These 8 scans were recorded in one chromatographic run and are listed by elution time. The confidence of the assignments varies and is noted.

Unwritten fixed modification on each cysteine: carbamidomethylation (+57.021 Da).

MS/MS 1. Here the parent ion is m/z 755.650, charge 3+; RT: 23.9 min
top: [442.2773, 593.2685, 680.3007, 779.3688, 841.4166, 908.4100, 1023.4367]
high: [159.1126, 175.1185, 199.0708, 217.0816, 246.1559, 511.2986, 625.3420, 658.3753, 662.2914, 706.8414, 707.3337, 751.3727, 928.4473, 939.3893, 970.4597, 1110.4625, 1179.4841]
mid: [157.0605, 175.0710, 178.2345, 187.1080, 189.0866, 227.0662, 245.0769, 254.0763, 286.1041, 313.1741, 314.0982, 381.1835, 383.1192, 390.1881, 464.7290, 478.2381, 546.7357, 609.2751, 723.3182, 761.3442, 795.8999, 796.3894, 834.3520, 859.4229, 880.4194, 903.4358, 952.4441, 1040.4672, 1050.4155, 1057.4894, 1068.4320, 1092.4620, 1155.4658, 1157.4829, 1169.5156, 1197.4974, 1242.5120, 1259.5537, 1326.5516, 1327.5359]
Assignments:
157.0605,internal-SS-H2O
159.1126,internal-SV-CO
175.0710,internal-SS
175.1185,y1
187.1080,internal-SV
189.0866,internal-SE-CO
199.0708,internal-SE-H2O
217.0816,internal-SE
227.0662,internal-ED-H2O
245.0769,internal-ED
246.1559,y2
313.1741,y6-H3PO4 2+
381.1835,b7-H2O 2+
390.1881,b7 2+
442.2773,y4
478.2381,b4
511.2986,y5-H3PO4
546.7357,b10-H2O 2+
593.2685,b5
609.2751,y5
625.3420,y6-H3PO4
662.2914,b6-H2O
680.3007,b6
723.3182,y6
751.3727,a7
779.3688,b7
834.3520,y7-H2O
841.4166,y8-H3PO4
880.4194,a8
908.4100,b8
939.3893,y8
970.4597,y9-H3PO4
1023.4367,b9
1050.4155,y9-H2O
1057.4894,y10-H3PO4
1068.4320,y9
1092.4620,b10-H2O
1110.4625,b10
1155.4658,y10
1179.4841,b11-H2O
1197.4974,b11
1242.5120,y11
1259.5537,y12-H3PO4
1326.5516,b12
Likeliest peptide: RASYDSVEDSSESENS(ph)PVAR
Certainty: very high
Molecular formula: C87H138N27O42P
Protein match: Protein piccolo (Pclo, Q9QYX7)
Neutral mass: 2263.928 Da
Residues whose order the peaks leave open: R1-Y4, S13-E14, P17-V18

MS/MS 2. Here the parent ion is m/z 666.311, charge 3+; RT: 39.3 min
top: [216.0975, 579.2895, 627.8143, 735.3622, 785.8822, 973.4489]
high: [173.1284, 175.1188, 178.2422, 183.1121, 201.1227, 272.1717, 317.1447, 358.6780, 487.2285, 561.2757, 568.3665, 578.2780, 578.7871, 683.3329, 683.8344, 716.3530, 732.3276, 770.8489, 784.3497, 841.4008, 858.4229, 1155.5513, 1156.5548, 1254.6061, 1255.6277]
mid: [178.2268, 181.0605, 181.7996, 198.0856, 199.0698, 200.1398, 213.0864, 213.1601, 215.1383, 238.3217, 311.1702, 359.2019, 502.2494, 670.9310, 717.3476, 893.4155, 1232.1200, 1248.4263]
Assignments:
173.1284,a2
175.1188,y1
183.1121,b2-H2O
198.0856,internal-SQ-H2O
201.1227,b2
216.0975,internal-SQ
272.1717,y2
311.1702,b3-H2O
317.1447,internal-SQT
358.6780,y6 2+
359.2019,y3
487.2285,y9 2+
561.2757,y5-H2O
578.2780,y11-H3PO4 2+
579.2895,y5
627.8143,y12-H3PO4 2+
716.3530,y6
735.3622,y14-H3PO4 2+
784.3497,y14 2+
785.8822,y15-H3PO4 2+
841.4008,y8-NH3
858.4229,y8
973.4489,y9
1155.5513,y11-H3PO4
1156.5548,y11-H3PO4 isotope
Likeliest peptide: ISQTSQVS(ph)IDAAHGYSPR
Certainty: very high
Molecular formula: C81H130N25O32P
Protein match: Ryanodine receptor 2 (Ryr2, E9Q401)
Neutral mass: 1995.911 Da
Residues whose order the peaks leave open: I1-S2, Q3-T4, S5-I9, G14-Y15

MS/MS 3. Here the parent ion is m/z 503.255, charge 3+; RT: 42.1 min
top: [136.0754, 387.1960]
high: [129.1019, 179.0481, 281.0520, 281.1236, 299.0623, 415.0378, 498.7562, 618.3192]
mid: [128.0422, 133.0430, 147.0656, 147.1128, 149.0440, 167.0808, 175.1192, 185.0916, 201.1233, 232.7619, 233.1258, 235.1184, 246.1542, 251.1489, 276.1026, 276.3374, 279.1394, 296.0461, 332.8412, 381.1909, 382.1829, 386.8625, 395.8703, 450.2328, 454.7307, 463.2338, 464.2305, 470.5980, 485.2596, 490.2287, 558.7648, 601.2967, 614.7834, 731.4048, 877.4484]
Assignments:
167.0808,b2-H3PO4
175.1192,y1
246.1542,y2
281.1236,b3-H3PO4
470.5980,p-H3PO4 3+
490.2287,y4
558.7648,b10-NH3 2+
601.2967,y5-NH3
618.3192,y5
731.4048,y6
Likeliest peptide: S(ph)PNTAILIKDEAR
Certainty: high
Could also be: SPNT(ph)AILIKDEAR (very low)
Molecular formula: C61H107N18O24P
Protein match: SRC kinase signaling inhibitor 1 (Srcin1, Q9QWI6)
Neutral mass: 1506.743 Da
Residues whose order the peaks leave open: S1-L7, D10-E11

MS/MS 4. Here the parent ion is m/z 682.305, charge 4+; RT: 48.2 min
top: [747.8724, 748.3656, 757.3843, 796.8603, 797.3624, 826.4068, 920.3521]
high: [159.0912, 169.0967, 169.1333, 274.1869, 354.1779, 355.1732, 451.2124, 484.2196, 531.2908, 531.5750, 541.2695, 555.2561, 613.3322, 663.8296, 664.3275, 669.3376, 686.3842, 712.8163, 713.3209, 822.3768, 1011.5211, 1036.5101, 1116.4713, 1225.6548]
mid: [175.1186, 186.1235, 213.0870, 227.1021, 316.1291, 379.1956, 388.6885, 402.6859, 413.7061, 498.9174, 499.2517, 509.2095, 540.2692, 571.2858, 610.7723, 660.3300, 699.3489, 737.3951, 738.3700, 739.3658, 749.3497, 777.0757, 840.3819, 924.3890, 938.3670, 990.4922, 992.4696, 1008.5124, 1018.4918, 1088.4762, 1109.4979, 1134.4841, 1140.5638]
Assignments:
159.0912,imm. W
169.0967,internal-PA
175.1186,y1
186.1235,internal-GK
213.0870,b2-H2O
227.1021,internal-EP
274.1869,y2
316.1291,internal-WE
379.1956,y6 2+
413.7061,y7-H3PO4 2+
484.2196,internal-PAWE
509.2095,b9-H2O 2+
531.2908,y4
531.5750,y13 3+
541.2695,internal-PTRGE
555.2561,y9 2+
610.7723,y10-H2O 2+
660.3300,y5
663.8296,y11-H3PO4 2+
664.3275,y11-H3PO4 2+ isotope
669.3376,internal-PAWEGK
699.3489,y12-H3PO4 2+
712.8163,y11 2+
713.3209,y11 2+ isotope
739.3658,y6-H2O
747.8724,y13-H3PO4 2+
757.3843,y6
796.8603,y13 2+
797.3624,y13 2+ isotope
826.4068,y7-H3PO4
840.3819,b8-H3PO4
920.3521,b8-H2O
924.3890,y7
938.3670,b8
1011.5211,y9-H3PO4
1036.5101,b10-H3PO4
1109.4979,y9
1116.4713,b10-H2O
1134.4841,b10
1140.5638,y10-H3PO4
Likeliest peptide: ETS(ph)PTRGEPVPAWEGKS(ph)PEQEVR
Certainty: moderate
Could also be: ET(ph)SPTRGEPVPAWEGKS(ph)PEQEVR (very low); ETSPT(ph)RGEPVPAWEGKS(ph)PEQEVR (very low)
Protein match: Microtubule-associated protein 1A (Map1a, Q9QYR6)
Neutral mass: 2725.191 Da

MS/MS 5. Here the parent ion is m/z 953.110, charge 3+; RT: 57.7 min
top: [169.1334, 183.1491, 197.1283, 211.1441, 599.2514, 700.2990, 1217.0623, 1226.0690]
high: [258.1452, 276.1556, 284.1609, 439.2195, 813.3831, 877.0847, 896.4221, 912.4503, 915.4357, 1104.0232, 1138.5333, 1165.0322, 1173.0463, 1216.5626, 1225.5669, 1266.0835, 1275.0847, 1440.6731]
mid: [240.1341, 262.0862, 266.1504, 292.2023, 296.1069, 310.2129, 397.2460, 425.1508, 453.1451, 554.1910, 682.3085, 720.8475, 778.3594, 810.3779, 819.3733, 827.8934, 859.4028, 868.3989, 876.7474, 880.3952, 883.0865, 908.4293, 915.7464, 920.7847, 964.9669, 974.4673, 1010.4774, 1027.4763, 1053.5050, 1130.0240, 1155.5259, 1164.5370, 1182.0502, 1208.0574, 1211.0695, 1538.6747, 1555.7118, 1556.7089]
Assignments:
169.1334,internal-PV-CO
183.1491,a2
197.1283,internal-PV
211.1441,b2
258.1452,y2-H2O
262.0862,internal-TC
266.1504,internal-PVS-H2O
276.1556,y2
284.1609,internal-PVS
292.2023,b3-H2O
310.2129,b3
397.2460,b4
425.1508,internal-TCY
439.2195,y3
453.1451,internal-CYE
554.1910,internal-TCYE
599.2514,y4
700.2990,y5
720.8475,y11 2+
778.3594,y12 2+
813.3831,y6
819.3733,y13-NH3 2+
827.8934,y13 2+
896.4221,y14 2+
912.4503,y7
1027.4763,y8
1053.5050,y17 2+
1104.0232,y18 2+
1138.5333,y19-H3PO4 2+
1155.5259,y9
1182.0502,y20-H3PO4 2+
1225.5669,y21-H3PO4 2+
1226.0690,y21-H3PO4 2+ isotope
1440.6731,y11
1538.6747,y12-NH3
1555.7118,y12
1556.7089,b14-NH3
Likeliest peptide: LPVSSS(ph)TSNLHVDREQDVITCYEK
Certainty: high
Molecular formula: C117H190N33O46PS
Protein match: Tetratricopeptide repeat protein 7B (Ttc7b, E9Q6P5)
Neutral mass: 2856.308 Da
Residues whose order the peaks leave open: L1-P2, S5-S6, S8-L10, R14-E15, E23-K24

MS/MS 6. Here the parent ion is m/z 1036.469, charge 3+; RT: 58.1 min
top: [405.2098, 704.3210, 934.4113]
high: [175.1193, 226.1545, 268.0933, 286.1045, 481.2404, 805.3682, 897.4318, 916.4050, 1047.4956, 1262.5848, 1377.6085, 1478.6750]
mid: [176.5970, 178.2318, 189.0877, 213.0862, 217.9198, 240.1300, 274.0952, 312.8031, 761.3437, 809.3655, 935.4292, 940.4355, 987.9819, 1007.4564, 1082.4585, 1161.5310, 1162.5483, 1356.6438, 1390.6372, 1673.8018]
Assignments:
175.1193,y1
189.0877,a2
226.1545,internal-PK
286.1045,b3-H2O
405.2098,y3
704.3210,y6
805.3682,y7
897.4318,b9-H3PO4
916.4050,y8-H2O
934.4113,y8
935.4292,y25 3+
1047.4956,y9
1161.5310,y10
1262.5848,y11
1377.6085,y12
Likeliest peptide: DTSLPKGDT(ph)PPPETITDTNLETPSDTER
Certainty: low
Could also be: DTS(ph)LPKGDTPPPETITDTNLETPSDTER (very low); DT(ph)SLPKGDTPPPETITDTNLETPSDTER (very low)
Protein match: Capping protein inhibiting regulator of actin like (Cracdl, E9Q3M9)
Neutral mass: 3106.385 Da

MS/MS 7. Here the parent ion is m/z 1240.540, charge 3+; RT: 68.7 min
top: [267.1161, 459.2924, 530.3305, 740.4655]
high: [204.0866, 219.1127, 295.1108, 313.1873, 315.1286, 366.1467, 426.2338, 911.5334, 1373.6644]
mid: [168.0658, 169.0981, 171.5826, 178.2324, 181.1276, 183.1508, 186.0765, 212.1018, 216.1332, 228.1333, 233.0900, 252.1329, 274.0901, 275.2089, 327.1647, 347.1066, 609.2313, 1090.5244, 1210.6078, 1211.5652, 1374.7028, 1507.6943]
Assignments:
169.0981,internal-AP
212.1018,internal-NP
216.1332,internal-SK
228.1333,internal-VQ
267.1161,a2
275.2089,y2
295.1108,b2
313.1873,internal-PSK
315.1286,internal-AEN
327.1647,internal-PTAG
366.1467,b3
426.2338,internal-PTAGV
459.2924,y4
530.3305,y5
609.2313,b5
740.4655,y7
911.5334,y9
1210.6078,y12-H3PO4
1373.6644,y13-H3PO4
Likeliest peptide: YMAENPTAGVVQEEEEDNLEYDS(ph)DGNPIAPSKK
Certainty: high
Molecular formula: C154H236N39O64PS
Protein match: ATP-dependent RNA helicase DDX42 (Ddx42, Q810A7)
Neutral mass: 3718.598 Da
Residues whose order the peaks leave open: Y1-M2, E4-N5, P6-D24, G25-N26, P27-I28, P30-S31

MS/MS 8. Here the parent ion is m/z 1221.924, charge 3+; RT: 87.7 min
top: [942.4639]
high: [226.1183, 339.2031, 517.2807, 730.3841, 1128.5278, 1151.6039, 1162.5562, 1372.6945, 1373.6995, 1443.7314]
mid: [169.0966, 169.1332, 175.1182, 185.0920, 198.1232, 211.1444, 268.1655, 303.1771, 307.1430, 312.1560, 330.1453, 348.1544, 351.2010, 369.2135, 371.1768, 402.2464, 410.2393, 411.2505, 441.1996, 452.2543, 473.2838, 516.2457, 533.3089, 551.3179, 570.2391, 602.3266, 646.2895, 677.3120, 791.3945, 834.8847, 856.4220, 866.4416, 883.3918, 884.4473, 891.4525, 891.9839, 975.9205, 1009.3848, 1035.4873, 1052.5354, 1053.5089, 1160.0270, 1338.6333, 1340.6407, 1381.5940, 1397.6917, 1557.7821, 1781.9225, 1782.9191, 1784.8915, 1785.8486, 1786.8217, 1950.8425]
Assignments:
185.0920,b2
307.1430,y2
330.1453,internal-SPY-H2O
339.2031,internal-PQI
348.1544,internal-SPY
371.1768,internal-LCP
410.2393,internal-PQIA
517.2807,y4
646.2895,internal-PSSTLC
677.3120,y5
1162.5562,y10
1338.6333,b14-H3PO4
1372.6945,y12
1373.6995,y12 isotope
1443.7314,y13
1781.9225,y16
1782.9191,y16 isotope
Likeliest peptide: SPSVS(ph)PDRGSTPTSPYSVPQIAPLPSSTLCPICK
Certainty: very low
Could also be: SPSVSPDRGSTPTS(ph)PYSVPQIAPLPSSTLCPICK (very low); S(ph)PSVSPDRGSTPTSPYSVPQIAPLPSSTLCPICK (very low); SPSVSPDRGST(ph)PTSPYSVPQIAPLPSSTLCPICK (very low)
Neutral mass: 3662.750 Da

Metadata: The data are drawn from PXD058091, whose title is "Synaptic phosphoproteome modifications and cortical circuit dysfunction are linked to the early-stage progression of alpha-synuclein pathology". The analysed material came from Mus musculus. The peptides come from proteins digested with trypsin. Run on Orbitrap Fusion Lumos, fragmented with HCD.